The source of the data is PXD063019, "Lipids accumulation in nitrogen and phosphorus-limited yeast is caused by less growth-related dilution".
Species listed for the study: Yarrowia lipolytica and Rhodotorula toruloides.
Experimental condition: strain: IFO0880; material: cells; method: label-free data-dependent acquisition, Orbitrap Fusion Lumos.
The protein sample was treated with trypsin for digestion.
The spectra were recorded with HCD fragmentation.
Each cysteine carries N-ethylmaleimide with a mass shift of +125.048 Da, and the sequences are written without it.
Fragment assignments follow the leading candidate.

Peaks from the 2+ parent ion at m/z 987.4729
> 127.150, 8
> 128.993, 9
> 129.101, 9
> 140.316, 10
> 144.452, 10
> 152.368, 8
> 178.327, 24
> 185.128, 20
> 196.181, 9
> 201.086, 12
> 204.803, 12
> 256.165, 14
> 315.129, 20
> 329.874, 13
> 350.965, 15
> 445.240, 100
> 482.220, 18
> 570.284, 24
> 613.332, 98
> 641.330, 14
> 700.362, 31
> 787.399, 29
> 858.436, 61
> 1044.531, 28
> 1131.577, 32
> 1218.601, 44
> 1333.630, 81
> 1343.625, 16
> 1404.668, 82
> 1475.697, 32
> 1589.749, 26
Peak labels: 445.240: y4+, 613.332: y6+, 1404.668: y15+, 1333.630: y14+, 858.436: y9+, 1218.601: y13+, 1475.697: y16+, 1131.577: y12+, 700.362: y7+, 787.399: y8+, 1044.531: y11+, 1589.749: y17+, 570.284: b6+, 185.128: b2+, 315.129: int(AEN), 482.220: b5-NH3+, 1343.625: b15-H2O+, 641.330: b7+, 256.165: b3+, 201.086: int(AE), 129.101: y1-H2O+
Suggested sequence: ALAENAADSSSVASSPAPSNK
ID confidence: 0.99
Mods: none
Precursor mass error: -1.3 ppm
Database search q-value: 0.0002
Observed mass: 1972.931 Da
Order not shown by the fragments: A1-L2, S11-V12, P16-A17, P18-K21